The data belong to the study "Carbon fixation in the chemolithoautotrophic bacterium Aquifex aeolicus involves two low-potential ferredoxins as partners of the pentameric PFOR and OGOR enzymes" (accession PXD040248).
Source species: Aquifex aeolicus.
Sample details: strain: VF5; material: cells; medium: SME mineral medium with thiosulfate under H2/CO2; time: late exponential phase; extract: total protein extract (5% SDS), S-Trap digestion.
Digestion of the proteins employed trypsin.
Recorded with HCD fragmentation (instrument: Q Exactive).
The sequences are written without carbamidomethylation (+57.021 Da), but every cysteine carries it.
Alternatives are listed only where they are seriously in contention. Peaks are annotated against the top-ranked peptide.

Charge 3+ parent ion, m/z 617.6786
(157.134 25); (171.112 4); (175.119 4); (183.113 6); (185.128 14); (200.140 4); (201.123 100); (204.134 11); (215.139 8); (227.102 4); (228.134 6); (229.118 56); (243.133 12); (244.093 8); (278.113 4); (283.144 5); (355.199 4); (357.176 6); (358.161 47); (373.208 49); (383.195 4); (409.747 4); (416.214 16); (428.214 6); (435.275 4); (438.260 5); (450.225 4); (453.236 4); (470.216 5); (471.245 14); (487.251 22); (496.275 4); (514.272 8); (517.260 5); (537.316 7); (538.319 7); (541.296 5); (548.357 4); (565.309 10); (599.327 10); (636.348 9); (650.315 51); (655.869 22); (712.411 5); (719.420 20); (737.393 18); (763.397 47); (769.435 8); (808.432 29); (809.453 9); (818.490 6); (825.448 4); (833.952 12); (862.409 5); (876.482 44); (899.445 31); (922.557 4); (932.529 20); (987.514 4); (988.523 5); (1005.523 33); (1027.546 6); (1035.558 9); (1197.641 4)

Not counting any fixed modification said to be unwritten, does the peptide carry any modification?
None.

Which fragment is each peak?
a2+: 157.134
b2+: 185.128
y2+: 204.134
internal-LEN: 357.176
internal-PGEV: 383.195
y4+: 416.214
b4+: 428.214
y9++: 450.225
y10++: 514.272
y5+: 517.260
b5+: 541.296
y12++: 599.327
y13++: 655.869
y14++: 712.411
y15++: 769.435
y16-NH3++: 825.448
y16++: 833.952
y9+: 899.445
y10+: 1027.546
y12+: 1197.641

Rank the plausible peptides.
ALENILGIKPGEVTPDGK 0.99
Further peaks fit a co-eluting peptide: HVVVIGGGVGGIATAYNLR, charge 3, m/z 618.35; its peaks: y1+ 175.119, b5+ 548.357, y4+ 565.309, y5+ 636.348, b8+ 719.420, y6+ 737.393, y7+ 808.432, b9+ 818.490, b11+ 932.529, y10+ 1035.558